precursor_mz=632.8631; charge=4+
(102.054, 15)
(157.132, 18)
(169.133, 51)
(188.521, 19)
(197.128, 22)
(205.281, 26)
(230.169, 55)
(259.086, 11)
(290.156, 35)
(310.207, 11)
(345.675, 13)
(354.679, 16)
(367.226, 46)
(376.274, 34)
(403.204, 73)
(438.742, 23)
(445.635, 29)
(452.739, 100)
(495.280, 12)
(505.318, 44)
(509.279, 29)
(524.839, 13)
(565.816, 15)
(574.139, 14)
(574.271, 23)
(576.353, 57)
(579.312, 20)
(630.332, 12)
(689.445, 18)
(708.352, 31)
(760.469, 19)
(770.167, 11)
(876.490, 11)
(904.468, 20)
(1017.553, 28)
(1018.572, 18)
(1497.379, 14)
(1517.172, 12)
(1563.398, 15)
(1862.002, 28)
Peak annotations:
452.739: b6++
403.204: b5++
576.353: y3
230.169: intact tag
169.133: int(PV-CO)
367.226: b1
505.318: y2
290.156: b3++
376.274: y1
708.352: b4
509.279: b7++
1017.553: b7
197.128: int(PV)
579.312: b3
904.468: b6
760.469: y5
1018.572: b7 iso1
689.445: y4
354.679: b4++
565.816: b8++
102.054: immonium E
345.675: b4-H2O++
630.332: b9++
259.086: int(EE)
310.207: int(PVL)
Top hit: [+229.1629]-HPDEPVLLEEPVIAALAEK[+229.1629] (secure, 99%)
Modifications: a TMT 6/10/11-plex tag on the N-terminus and a TMT 6/10/11-plex tag on K19 | Calculated monoisotopic mass: 2527.4303 Da | Intensity explained: 75% | Bonds covered: 13 of 18 | Protein's organism: Sparus aurata | Observed mass: 2527.423 Da | Residues whose order the peaks leave open: P2-D3, E10-A14

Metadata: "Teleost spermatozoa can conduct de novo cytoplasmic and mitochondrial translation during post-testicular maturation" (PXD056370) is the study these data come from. The biological source of the sample is Sparus aurata. Digested with trypsin. Precursors were fragmented using HCD.